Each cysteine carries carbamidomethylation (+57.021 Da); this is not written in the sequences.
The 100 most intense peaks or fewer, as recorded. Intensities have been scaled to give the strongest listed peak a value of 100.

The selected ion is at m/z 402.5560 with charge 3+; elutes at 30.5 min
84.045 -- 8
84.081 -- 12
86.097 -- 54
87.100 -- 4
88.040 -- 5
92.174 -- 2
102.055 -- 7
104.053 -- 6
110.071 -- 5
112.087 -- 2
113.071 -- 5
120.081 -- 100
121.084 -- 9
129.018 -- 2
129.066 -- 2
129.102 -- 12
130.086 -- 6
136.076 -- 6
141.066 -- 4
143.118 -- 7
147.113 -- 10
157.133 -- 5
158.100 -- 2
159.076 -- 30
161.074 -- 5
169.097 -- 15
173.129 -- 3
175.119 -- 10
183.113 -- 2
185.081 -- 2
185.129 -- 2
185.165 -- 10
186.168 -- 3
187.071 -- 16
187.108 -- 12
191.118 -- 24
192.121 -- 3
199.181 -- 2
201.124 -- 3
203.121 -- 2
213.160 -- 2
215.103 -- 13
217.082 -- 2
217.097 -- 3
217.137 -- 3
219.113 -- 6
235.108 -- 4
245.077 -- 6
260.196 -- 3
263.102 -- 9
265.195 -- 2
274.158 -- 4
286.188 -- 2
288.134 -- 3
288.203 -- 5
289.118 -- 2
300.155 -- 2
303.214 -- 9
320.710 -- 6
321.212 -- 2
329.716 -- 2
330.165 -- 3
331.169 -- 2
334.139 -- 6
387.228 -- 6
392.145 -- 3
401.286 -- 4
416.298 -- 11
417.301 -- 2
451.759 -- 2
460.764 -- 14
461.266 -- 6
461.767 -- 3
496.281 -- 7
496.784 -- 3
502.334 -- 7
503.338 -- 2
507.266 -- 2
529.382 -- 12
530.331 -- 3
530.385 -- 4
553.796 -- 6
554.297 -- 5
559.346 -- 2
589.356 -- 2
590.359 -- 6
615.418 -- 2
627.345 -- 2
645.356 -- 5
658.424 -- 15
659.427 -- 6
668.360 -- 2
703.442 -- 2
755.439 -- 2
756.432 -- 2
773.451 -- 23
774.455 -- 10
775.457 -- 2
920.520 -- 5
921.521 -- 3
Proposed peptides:
* VDAFDELIRK (confidence 99%)
Modifications: none
Theoretical neutral mass: 1204.6452 Da
Precursor mass error: +0.8 ppm
Explained intensity: 75%
Cleavages seen: 9 of 9
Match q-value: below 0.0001
Protein: Chorismate synthase (aroC, B6EII3)
Residues: 186-195
Neutral mass: 1204.646 Da
Order not fixed by the main ion series: none
Peaks accounted for: 120.081: F immonium, 86.097: L/I immonium, 159.076: int. DA-CO, 191.118: int. AF-CO, 773.451: y6, 187.071: int. DA, 658.424: y5, 460.764: y7++, 215.103: b2, 84.081: K-NH3 immonium, 187.108: a2, 129.102: y1-H2O, 529.382: y4, 416.298: y3, 774.455: y6 M+1, 147.113: y1, 303.214: y2, 263.102: int. FD, 121.084: F immonium M+1, 84.045: E-H2O immonium, 496.281: y8++, 102.055: E immonium, 461.266: y7++ M+1, 553.796: y9++, 334.139: int. DAF, 130.086: y1-NH3, 245.077: int. DE, 219.113: int. AF, 320.710: y5-H2O++, 659.427: y5 M+1, 387.228: y6++, 88.040: D immonium, 920.520: y7, 554.297: y9++ M+1, 235.108: int. FD-CO, 530.385: y4 M+1, 87.100: L/I immonium M+1, 921.521: y7 M+1, 496.784: y8++ M+1, 192.121: int. AF-CO M+1, 461.767: y7++ M+2, 392.145: int. FDE, 755.439: y6-H2O, 265.195: y4++, 112.087: R-NH3 immonium, 217.082: int. DE-CO, 775.457: y6 M+2, 451.759: y7-H2O++, 321.212: y5-H2O++ M+1, 329.716: y5++, 417.301: y3 M+1, 286.188: y2-NH3

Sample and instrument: The analysed material came from Aliivibrio salmonicida LFI1238. Recorded for this sample: strain: LFI1238; medium: minimal medium with 1% beta-chitin as sole carbon source; time: mid-exponential phase. Protease for the digest: trypsin. Fragment spectra were generated by HCD and measured on Q Exactive.